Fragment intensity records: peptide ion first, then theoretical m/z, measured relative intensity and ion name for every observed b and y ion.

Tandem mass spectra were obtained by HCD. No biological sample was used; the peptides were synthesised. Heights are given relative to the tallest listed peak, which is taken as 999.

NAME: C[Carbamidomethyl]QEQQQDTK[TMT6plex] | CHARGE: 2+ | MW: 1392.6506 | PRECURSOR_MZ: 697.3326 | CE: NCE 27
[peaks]
m/z=289.096, intensity=959, id=b2
m/z=376.276, intensity=500, id=y1
m/z=418.139, intensity=609, id=b3
m/z=477.323, intensity=589, id=y2
m/z=546.198, intensity=420, id=b4
m/z=592.350, intensity=859, id=y3
m/z=674.256, intensity=270, id=b5
m/z=720.409, intensity=999, id=y4
m/z=848.468, intensity=869, id=y5
m/z=976.526, intensity=519, id=y6
m/z=1105.569, intensity=380, id=y7

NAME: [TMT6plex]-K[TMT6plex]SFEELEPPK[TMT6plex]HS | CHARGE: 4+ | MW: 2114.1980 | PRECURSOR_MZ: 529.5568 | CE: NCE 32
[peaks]
m/z=106.050, intensity=10, id=y1
m/z=243.109, intensity=170, id=y2
m/z=294.218, intensity=20, id=b1^2+
m/z=337.734, intensity=20, id=b2^2+
m/z=349.213, intensity=110, id=y4^2+
m/z=397.740, intensity=999, id=y5^2+
m/z=411.268, intensity=40, id=b3^2+
m/z=475.789, intensity=140, id=b4^2+
m/z=518.803, intensity=10, id=y7^2+
m/z=540.310, intensity=639, id=b5^2+
m/z=596.853, intensity=450, id=b6^2+
m/z=600.367, intensity=70, id=y3
m/z=625.039, intensity=370, id=b10^3+
m/z=661.374, intensity=859, id=b7^2+
m/z=697.419, intensity=150, id=y4
m/z=709.900, intensity=20, id=b8^2+
m/z=794.472, intensity=90, id=y5
m/z=1321.740, intensity=10, id=b7

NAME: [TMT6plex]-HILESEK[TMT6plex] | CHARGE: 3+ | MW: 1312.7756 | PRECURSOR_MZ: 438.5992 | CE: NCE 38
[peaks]
m/z=184.118, intensity=40, id=b1^2+
m/z=240.660, intensity=30, id=b2^2+
m/z=297.202, intensity=20, id=b3^2+
m/z=361.724, intensity=20, id=b4^2+
m/z=367.229, intensity=999, id=b1
m/z=376.276, intensity=330, id=y1
m/z=480.313, intensity=529, id=b2
m/z=505.318, intensity=130, id=y2
m/z=592.350, intensity=290, id=y3
m/z=721.393, intensity=150, id=y4
m/z=834.477, intensity=20, id=y5

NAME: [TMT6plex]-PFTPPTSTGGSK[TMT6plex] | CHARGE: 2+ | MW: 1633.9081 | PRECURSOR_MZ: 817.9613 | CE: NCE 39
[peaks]
m/z=376.276, intensity=380, id=y1
m/z=463.308, intensity=140, id=y2
m/z=474.291, intensity=869, id=b2
m/z=520.329, intensity=110, id=y3
m/z=530.795, intensity=220, id=y9^2+
m/z=575.339, intensity=799, id=b3
m/z=577.351, intensity=290, id=y4
m/z=678.398, intensity=170, id=y5
m/z=765.430, intensity=200, id=y6
m/z=866.478, intensity=150, id=y7
m/z=963.531, intensity=420, id=y8
m/z=1060.584, intensity=999, id=y9
m/z=1161.631, intensity=90, id=y10

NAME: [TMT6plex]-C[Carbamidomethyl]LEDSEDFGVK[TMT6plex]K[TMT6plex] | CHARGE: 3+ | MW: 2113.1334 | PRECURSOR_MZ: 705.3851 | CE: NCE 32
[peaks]
m/z=367.270, intensity=40, id=y2^2+
m/z=376.276, intensity=100, id=y1
m/z=390.201, intensity=90, id=b1
m/z=416.805, intensity=30, id=y3^2+
m/z=445.315, intensity=90, id=y4^2+
m/z=503.285, intensity=60, id=b2
m/z=518.850, intensity=999, id=y5^2+
m/z=576.363, intensity=130, id=y6^2+
m/z=632.328, intensity=80, id=b3
m/z=640.884, intensity=20, id=y7^2+
m/z=684.400, intensity=390, id=y8^2+
m/z=733.534, intensity=60, id=y2
m/z=741.914, intensity=90, id=y9^2+
m/z=747.354, intensity=260, id=b4
m/z=806.435, intensity=70, id=y10^2+
m/z=834.386, intensity=20, id=b5
m/z=862.977, intensity=150, id=y11^2+
m/z=869.940, intensity=80, id=b11^2+
m/z=889.624, intensity=40, id=y4
m/z=963.429, intensity=70, id=b6
m/z=1036.692, intensity=20, id=y5
m/z=1078.456, intensity=440, id=b7
m/z=1225.524, intensity=20, id=b8
m/z=1282.546, intensity=30, id=b9

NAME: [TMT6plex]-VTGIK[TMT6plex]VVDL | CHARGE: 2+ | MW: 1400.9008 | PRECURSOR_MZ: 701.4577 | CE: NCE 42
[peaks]
m/z=247.129, intensity=40, id=y2
m/z=329.239, intensity=979, id=b1
m/z=430.286, intensity=370, id=b2
m/z=479.328, intensity=999, id=b5^2+
m/z=487.308, intensity=629, id=b3
m/z=528.863, intensity=679, id=b6^2+
m/z=578.397, intensity=330, id=b7^2+
m/z=600.392, intensity=569, id=b4
m/z=635.910, intensity=939, id=b8^2+
m/z=802.524, intensity=430, id=y5
m/z=915.608, intensity=40, id=y6
m/z=957.650, intensity=30, id=b5
m/z=972.629, intensity=120, id=y7
m/z=1073.677, intensity=240, id=y8

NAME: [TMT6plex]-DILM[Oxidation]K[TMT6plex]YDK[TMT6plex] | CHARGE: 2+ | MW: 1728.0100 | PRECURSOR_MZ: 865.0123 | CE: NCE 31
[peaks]
m/z=345.197, intensity=220, id=b1
m/z=376.276, intensity=999, id=y1
m/z=458.281, intensity=150, id=b2
m/z=491.303, intensity=90, id=y2
m/z=506.316, intensity=50, id=y4^2+
m/z=571.365, intensity=170, id=b3
m/z=579.833, intensity=40, id=y5^2+
m/z=619.865, intensity=20, id=b6^2+
m/z=636.375, intensity=50, id=y6^2+
m/z=654.366, intensity=140, id=y3
m/z=677.378, intensity=310, id=b7^2+
m/z=692.917, intensity=509, id=y7^2+
m/z=718.401, intensity=60, id=b4
m/z=1011.624, intensity=160, id=y4
m/z=1075.659, intensity=50, id=b5
m/z=1158.659, intensity=60, id=y5
m/z=1238.722, intensity=30, id=b6
m/z=1271.743, intensity=60, id=y6
m/z=1353.749, intensity=340, id=b7
m/z=1384.827, intensity=40, id=y7

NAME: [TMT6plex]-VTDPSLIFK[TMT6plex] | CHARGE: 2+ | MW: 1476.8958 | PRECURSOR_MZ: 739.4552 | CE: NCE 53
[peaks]
m/z=329.239, intensity=909, id=b1
m/z=376.276, intensity=460, id=y1
m/z=430.286, intensity=280, id=b2
m/z=523.344, intensity=320, id=y2
m/z=545.313, intensity=999, id=b3
m/z=636.428, intensity=70, id=y3
m/z=642.366, intensity=40, id=b4
m/z=729.398, intensity=130, id=b5
m/z=749.512, intensity=10, id=y4
m/z=836.544, intensity=20, id=y5
m/z=842.482, intensity=20, id=b6
m/z=933.597, intensity=30, id=y6

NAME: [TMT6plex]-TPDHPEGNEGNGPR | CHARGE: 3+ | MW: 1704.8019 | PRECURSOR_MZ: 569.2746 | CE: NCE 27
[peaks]
m/z=175.119, intensity=30, id=y1
m/z=272.172, intensity=10, id=y2
m/z=329.193, intensity=20, id=y3
m/z=331.218, intensity=20, id=b1
m/z=340.682, intensity=170, id=b4^2+
m/z=453.730, intensity=140, id=b6^2+
m/z=482.240, intensity=20, id=b7^2+
m/z=500.258, intensity=50, id=y5
m/z=513.734, intensity=999, id=y10^2+
m/z=539.262, intensity=30, id=b8^2+
m/z=543.298, intensity=190, id=b3
m/z=582.263, intensity=60, id=y11^2+
m/z=603.783, intensity=60, id=b9^2+
m/z=629.300, intensity=20, id=y6
m/z=680.357, intensity=390, id=b4
m/z=688.303, intensity=30, id=y13^2+
m/z=689.315, intensity=20, id=b11^2+
m/z=717.826, intensity=20, id=b12^2+
m/z=743.343, intensity=20, id=y7
m/z=800.365, intensity=140, id=y8
m/z=929.407, intensity=50, id=y9
m/z=1026.460, intensity=90, id=y10